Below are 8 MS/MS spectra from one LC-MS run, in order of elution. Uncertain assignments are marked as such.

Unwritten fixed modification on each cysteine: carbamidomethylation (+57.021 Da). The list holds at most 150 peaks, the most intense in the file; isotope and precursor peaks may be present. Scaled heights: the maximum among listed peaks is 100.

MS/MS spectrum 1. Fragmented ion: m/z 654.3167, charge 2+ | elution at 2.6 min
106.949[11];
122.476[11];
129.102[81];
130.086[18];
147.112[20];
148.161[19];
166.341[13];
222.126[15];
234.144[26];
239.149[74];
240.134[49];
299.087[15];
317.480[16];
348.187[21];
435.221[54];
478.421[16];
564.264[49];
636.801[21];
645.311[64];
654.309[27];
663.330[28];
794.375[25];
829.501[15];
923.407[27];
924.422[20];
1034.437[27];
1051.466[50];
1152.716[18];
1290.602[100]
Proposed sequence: QKQEMVESNSK (confidence 99%)
Matched intensity: 66%
Measured neutral mass: 1306.619 Da
Residues the ladder does not order: Q1-K2
Labelled peaks: 129.10 [y1-H2O], 130.09 [y1-NH3], 147.11 [y1], 234.14 [y2], 239.15 [b2-H2O], 240.13 [b2-NH3], 348.19 [y3], 435.22 [y4], 564.26 [y5], 645.31 [b5], 663.33 [y6], 794.38 [y7], 923.41 [y8], 1034.44 [y9-NH3], 1051.47 [y9]

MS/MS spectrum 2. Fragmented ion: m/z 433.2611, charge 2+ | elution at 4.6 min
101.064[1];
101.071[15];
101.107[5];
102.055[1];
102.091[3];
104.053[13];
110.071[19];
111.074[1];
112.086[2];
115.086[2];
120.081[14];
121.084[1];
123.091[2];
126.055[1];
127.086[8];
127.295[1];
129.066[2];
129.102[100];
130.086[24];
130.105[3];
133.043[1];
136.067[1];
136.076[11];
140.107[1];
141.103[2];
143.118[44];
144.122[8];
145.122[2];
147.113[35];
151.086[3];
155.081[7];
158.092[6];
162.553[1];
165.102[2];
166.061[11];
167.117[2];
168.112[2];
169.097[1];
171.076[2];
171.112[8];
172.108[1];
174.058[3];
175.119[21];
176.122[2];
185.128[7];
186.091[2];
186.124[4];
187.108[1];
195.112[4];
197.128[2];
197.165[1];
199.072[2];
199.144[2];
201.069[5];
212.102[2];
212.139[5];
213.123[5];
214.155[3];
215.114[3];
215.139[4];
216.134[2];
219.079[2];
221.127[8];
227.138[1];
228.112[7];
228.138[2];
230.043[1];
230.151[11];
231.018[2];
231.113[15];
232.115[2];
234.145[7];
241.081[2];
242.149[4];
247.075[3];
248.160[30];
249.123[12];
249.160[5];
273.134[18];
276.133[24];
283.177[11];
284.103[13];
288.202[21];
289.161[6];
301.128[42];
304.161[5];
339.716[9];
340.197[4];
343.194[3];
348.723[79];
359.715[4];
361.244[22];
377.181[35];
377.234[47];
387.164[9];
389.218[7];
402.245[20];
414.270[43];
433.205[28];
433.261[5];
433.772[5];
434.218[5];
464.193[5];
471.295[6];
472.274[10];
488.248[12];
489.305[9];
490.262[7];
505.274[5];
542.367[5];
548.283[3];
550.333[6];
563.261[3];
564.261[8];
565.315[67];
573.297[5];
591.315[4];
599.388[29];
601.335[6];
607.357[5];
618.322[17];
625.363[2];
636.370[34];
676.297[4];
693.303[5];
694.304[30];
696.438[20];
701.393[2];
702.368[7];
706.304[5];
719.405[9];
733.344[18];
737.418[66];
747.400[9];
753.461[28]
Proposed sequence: KTFQITK (confidence 65%); KTFQLTK (confidence 35%)
I/L variants: identical fragment masses.
Measured neutral mass: 864.508 Da
Labelled peaks, taking the likeliest candidate: 101.07 [imm. Q], 101.11 [a1], 120.08 [imm. F], 121.08 [imm. F 13C], 129.10 [y1-H2O], 130.09 [y1-NH3], 130.11 [y1-H2O 13C], 147.11 [y1], 212.14 [b2-H2O], 213.12 [b2-NH3], 230.15 [b2], 248.16 [y2], 343.19 [int QIT], 361.24 [y3], 377.18 [int TFQ], 389.22 [int FQI], 433.26 [precursor(2+)], 471.30 [y4-H2O], 472.27 [y4-NH3], 488.25 [b4-NH3], 489.31 [y4], 490.26 [int TFQI], 505.27 [b4], 601.34 [b5-NH3], 636.37 [y5], 701.39 [b6-H2O], 719.41 [b6], 737.42 [y6]

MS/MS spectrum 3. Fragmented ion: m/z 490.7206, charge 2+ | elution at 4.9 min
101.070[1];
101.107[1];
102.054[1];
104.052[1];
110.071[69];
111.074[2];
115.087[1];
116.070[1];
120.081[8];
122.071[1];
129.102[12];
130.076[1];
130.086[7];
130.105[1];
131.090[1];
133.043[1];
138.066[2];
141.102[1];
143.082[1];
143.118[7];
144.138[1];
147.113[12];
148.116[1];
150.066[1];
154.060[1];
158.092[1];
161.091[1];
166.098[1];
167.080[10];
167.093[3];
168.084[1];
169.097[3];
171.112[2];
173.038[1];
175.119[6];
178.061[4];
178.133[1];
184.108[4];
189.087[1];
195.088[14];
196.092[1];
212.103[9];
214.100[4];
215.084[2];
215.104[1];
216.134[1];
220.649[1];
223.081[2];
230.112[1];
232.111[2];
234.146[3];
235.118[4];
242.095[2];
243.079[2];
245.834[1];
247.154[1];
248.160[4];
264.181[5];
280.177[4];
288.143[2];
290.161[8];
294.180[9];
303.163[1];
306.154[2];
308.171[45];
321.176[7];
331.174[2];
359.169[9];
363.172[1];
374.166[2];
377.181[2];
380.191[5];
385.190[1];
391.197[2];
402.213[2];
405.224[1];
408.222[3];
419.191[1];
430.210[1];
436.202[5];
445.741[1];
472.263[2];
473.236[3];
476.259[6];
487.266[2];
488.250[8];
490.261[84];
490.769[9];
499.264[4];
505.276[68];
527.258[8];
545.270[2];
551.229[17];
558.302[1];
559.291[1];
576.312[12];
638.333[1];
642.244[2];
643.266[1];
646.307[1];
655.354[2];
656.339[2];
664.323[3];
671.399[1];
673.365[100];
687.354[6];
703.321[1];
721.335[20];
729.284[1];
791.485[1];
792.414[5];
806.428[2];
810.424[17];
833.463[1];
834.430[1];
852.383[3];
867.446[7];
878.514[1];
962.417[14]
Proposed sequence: QMGIDDSSK (confidence 90%)
Matched intensity: 14%
Measured neutral mass: 979.427 Da
Residues the ladder does not order: none
Labelled peaks: 101.07 [a1], 101.11 [imm. K], 104.05 [imm. M], 129.10 [y1-H2O], 130.09 [y1-NH3], 130.11 [y1-H2O 13C], 131.09 [y1-NH3 13C], 147.11 [y1], 148.12 [y1 13C], 216.13 [y2-H2O], 232.11 [a2], 234.15 [y2], 242.10 [b2-H2O], 243.08 [b2-NH3], 303.16 [y3-H2O], 321.18 [y3], 430.21 [b4], 436.20 [y4], 551.23 [y5], 642.24 [b6-H2O], 646.31 [y6-H2O], 664.32 [y6], 703.32 [y7-H2O], 721.34 [y7], 729.28 [b7-H2O], 852.38 [y8]

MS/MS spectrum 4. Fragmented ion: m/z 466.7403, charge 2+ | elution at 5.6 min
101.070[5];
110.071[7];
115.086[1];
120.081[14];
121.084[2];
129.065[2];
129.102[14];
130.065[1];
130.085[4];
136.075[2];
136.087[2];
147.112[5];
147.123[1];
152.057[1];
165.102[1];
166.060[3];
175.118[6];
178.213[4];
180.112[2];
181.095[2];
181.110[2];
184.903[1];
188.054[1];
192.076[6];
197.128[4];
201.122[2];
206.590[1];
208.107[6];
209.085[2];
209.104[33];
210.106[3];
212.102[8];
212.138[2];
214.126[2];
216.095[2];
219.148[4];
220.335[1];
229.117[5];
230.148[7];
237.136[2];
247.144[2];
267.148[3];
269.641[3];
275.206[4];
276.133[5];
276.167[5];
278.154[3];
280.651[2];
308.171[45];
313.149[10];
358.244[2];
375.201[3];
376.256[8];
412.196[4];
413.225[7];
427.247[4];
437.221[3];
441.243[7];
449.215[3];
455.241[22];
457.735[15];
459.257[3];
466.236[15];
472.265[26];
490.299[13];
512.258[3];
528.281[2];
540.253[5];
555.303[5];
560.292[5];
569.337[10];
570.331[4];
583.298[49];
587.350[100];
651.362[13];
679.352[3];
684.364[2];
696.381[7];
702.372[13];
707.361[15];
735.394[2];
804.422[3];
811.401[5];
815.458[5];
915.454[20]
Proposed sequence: QPFFHTR (confidence 90%)
Matched intensity: 13%
Measured neutral mass: 931.466 Da
Residues the ladder does not order: Q1-P2
Labelled peaks: 101.07 [a1], 110.07 [imm. H], 120.08 [imm. F], 121.08 [imm. F 13C], 175.12 [y1], 208.11 [b2-H2O], 276.17 [y2], 280.65 [y4(2+)], 413.23 [y3], 457.74 [precursor-H2O(2+)], 560.29 [y4], 707.36 [y5]

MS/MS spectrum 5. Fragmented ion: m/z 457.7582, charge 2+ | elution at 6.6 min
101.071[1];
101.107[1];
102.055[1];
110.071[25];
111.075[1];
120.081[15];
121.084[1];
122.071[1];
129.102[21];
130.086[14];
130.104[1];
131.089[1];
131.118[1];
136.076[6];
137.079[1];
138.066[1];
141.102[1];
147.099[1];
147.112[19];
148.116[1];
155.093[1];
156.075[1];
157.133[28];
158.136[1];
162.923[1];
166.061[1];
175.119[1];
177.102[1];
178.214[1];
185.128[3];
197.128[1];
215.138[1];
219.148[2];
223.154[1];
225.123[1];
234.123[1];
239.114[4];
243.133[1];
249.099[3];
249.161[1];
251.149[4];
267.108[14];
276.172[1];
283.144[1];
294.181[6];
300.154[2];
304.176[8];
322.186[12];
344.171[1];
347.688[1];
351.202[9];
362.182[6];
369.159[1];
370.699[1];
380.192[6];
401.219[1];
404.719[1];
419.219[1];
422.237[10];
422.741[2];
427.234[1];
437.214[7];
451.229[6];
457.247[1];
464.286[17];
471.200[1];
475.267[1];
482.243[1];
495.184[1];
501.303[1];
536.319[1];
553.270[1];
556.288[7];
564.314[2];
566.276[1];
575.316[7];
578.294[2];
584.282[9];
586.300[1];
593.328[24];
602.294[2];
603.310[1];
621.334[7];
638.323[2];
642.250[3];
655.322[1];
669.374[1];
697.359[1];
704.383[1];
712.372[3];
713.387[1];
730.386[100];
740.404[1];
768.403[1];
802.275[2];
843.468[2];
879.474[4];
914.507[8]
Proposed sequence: ALHELGFK (confidence 99%)
Matched intensity: 85%
Measured neutral mass: 913.502 Da
Residues the ladder does not order: none
Labelled peaks: 101.11 [imm. K], 102.06 [imm. E], 110.07 [imm. H], 111.08 [imm. H 13C], 120.08 [imm. F], 121.08 [imm. F 13C], 129.10 [y1-H2O], 130.09 [y1-NH3], 130.10 [y1-H2O 13C], 131.09 [y1-NH3 13C], 147.11 [y1], 148.12 [y1 13C], 157.13 [a2], 158.14 [a2 13C], 185.13 [b2], 215.14 [int EL-CO], 223.15 [int LH-CO], 225.12 [int EL-H2O], 239.11 [int HE-CO], 243.13 [int EL], 249.10 [int HE-H2O], 251.15 [int LH], 267.11 [int HE], 276.17 [y2-H2O], 294.18 [y2], 300.15 [int ELG], 304.18 [b3-H2O], 322.19 [b3], 351.20 [y3], 362.18 [int LHE-H2O], 380.19 [int LHE], 422.24 [y7(2+)], 422.74 [y7(2+) 13C], 437.21 [int HELG], 451.23 [b4], 464.29 [y4], 536.32 [a5], 564.31 [b5], 575.32 [y5-H2O], 593.33 [y5], 621.33 [b6], 712.37 [y6-H2O], 730.39 [y6], 740.40 [a7], 768.40 [b7], 843.47 [y7], 914.51 [precursor]

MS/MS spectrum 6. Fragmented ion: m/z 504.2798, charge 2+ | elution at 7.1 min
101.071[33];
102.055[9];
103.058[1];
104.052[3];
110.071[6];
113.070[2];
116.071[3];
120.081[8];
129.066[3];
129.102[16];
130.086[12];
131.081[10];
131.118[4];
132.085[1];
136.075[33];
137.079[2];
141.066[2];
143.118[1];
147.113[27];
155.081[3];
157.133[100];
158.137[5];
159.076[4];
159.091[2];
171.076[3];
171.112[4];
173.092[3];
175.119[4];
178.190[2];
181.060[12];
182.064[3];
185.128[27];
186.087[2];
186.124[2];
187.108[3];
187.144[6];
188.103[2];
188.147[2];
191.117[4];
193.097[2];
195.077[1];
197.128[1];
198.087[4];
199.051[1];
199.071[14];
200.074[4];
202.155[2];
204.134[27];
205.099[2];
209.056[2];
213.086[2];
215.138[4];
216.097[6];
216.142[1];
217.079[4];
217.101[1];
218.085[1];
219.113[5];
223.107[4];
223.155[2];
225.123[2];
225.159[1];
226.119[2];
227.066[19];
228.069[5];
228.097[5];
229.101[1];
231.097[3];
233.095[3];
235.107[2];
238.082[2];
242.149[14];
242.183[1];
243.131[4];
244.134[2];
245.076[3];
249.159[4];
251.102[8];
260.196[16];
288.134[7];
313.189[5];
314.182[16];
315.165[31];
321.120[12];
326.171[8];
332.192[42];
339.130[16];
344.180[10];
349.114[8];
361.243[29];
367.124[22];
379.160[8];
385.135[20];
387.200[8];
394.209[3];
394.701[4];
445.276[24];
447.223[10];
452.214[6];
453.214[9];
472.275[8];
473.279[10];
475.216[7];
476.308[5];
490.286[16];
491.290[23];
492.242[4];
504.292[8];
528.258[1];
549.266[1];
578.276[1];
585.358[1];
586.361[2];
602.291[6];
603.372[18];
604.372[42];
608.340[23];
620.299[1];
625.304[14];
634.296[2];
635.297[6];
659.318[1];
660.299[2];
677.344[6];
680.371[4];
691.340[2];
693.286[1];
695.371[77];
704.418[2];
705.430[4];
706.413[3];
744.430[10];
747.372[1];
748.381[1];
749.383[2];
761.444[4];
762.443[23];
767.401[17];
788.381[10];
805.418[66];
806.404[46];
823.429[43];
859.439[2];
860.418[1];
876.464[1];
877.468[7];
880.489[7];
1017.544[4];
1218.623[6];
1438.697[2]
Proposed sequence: ALQSYIQGK (confidence 99%)
Matched intensity: 51%
Measured neutral mass: 1006.545 Da
Residues the ladder does not order: A1-L2
Labelled peaks: 101.07 [imm. Q], 129.10 [y1-H2O], 130.09 [y1-NH3], 136.08 [imm. Y], 137.08 [imm. Y 13C], 147.11 [y1], 157.13 [a2], 158.14 [a2 13C], 185.13 [b2], 186.09 [int QG], 186.12 [y2-H2O], 187.11 [y2-NH3], 188.10 [int QS-CO], 198.09 [int QS-H2O], 204.13 [y2], 216.10 [int QS], 217.10 [int QS 13C], 223.11 [int SY-CO], 242.15 [int LQ], 251.10 [int SY], 313.19 [b3], 314.18 [y3-H2O], 315.17 [y3-NH3], 332.19 [y3], 379.16 [int QSY], 445.28 [y4], 492.24 [int LQSY], 608.34 [y5], 695.37 [y6], 805.42 [y7-H2O], 806.40 [y7-NH3], 823.43 [y7]

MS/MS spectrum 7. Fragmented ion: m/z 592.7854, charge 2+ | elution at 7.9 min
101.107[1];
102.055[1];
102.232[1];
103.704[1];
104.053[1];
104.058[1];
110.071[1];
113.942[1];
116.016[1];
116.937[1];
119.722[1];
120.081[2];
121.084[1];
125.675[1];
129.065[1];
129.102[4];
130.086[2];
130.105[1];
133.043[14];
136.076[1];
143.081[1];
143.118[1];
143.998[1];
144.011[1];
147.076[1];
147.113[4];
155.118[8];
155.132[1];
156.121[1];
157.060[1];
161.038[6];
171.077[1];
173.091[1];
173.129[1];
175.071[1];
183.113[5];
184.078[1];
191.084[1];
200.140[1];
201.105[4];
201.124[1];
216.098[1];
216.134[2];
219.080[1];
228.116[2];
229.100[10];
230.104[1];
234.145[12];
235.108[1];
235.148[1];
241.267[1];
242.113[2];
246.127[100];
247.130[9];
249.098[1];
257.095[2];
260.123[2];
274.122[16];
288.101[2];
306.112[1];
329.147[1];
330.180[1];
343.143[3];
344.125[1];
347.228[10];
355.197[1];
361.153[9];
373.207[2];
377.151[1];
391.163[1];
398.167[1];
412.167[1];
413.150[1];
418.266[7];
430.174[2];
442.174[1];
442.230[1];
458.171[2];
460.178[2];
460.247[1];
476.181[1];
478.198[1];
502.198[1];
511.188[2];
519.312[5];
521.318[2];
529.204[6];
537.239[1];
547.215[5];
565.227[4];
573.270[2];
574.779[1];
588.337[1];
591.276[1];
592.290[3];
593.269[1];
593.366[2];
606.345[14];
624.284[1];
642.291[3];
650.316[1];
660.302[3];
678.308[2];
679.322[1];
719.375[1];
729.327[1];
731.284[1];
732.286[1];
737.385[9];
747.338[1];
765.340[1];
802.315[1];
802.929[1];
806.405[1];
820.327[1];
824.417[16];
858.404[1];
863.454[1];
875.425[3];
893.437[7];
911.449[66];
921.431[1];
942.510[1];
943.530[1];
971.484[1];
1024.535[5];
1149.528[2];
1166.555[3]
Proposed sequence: CLSSMSTALSK (confidence 99%)
Matched intensity: 75%
Measured neutral mass: 1183.556 Da
Residues the ladder does not order: none
Labelled peaks: 101.11 [imm. K], 104.05 [imm. M], 129.10 [y1-H2O], 130.09 [y1-NH3], 130.11 [y1-H2O 13C], 133.04 [a1], 147.08 [int SS-CO], 147.11 [y1], 157.06 [int SS-H2O], 173.09 [int TA], 173.13 [int LS-CO], 175.07 [int SS], 183.11 [int LS-H2O], 191.08 [int SM-CO], 201.12 [int LS], 216.13 [y2-H2O], 219.08 [int SM], 234.15 [y2], 235.15 [y2 13C], 242.11 [int STA-H2O], 246.13 [a2], 247.13 [a2 13C], 260.12 [int STA], 274.12 [b2], 288.10 [int SSM-H2O], 306.11 [int SSM], 343.14 [b3-H2O], 347.23 [y3], 361.15 [b3], 373.21 [int STAL], 391.16 [int MSTA], 418.27 [y4], 430.17 [b4-H2O], 519.31 [y5], 588.34 [y6-H2O], 606.35 [y6], 719.38 [y7-H2O], 737.39 [y7], 806.41 [y8-H2O], 820.33 [b8-H2O], 824.42 [y8], 893.44 [y9-H2O], 911.45 [y9], 1024.54 [y10]

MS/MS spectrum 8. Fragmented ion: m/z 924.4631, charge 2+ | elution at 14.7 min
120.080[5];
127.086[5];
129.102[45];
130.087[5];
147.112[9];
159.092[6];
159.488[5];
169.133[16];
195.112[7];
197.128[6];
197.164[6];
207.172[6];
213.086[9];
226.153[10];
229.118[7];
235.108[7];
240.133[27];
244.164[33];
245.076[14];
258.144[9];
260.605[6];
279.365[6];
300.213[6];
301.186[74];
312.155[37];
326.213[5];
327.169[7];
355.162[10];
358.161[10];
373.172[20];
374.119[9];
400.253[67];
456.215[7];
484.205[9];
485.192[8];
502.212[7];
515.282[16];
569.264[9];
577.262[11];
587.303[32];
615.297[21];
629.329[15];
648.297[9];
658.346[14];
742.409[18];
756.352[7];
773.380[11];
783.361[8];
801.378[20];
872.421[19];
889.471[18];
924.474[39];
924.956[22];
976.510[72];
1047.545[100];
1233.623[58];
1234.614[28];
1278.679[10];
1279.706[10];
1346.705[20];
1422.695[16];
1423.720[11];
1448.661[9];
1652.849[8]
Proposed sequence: KEDELWASFLNDVGPK (confidence 99%)
Matched intensity: 71%
Measured neutral mass: 1846.912 Da
Residues the ladder does not order: K1-E2
Labelled peaks: 120.08 [imm. F], 129.10 [y1-H2O], 130.09 [y1-NH3], 147.11 [y1], 159.09 [imm. W], 226.15 [y2-H2O], 235.11 [int SF], 240.13 [b2-H2O], 244.16 [y2], 245.08 [int ED], 258.14 [b2], 301.19 [y3], 355.16 [b3-H2O], 358.16 [int DEL], 373.17 [b3], 374.12 [int EDE], 400.25 [y4], 484.21 [b4-H2O], 485.19 [b4-NH3], 502.21 [b4], 515.28 [y5], 587.30 [a5], 615.30 [b5], 629.33 [y6], 742.41 [y7], 773.38 [a6], 783.36 [b6-H2O], 801.38 [b6], 872.42 [b7], 889.47 [y8], 976.51 [y9], 1047.55 [y10], 1233.62 [y11], 1346.71 [y12], 1448.66 [b12]

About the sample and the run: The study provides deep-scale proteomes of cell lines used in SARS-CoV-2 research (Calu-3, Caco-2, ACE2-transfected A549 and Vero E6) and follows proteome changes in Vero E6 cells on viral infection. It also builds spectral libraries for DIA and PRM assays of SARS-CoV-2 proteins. The proteins had been digested by trypsin. MS/MS acquired on Orbitrap Fusion Lumos.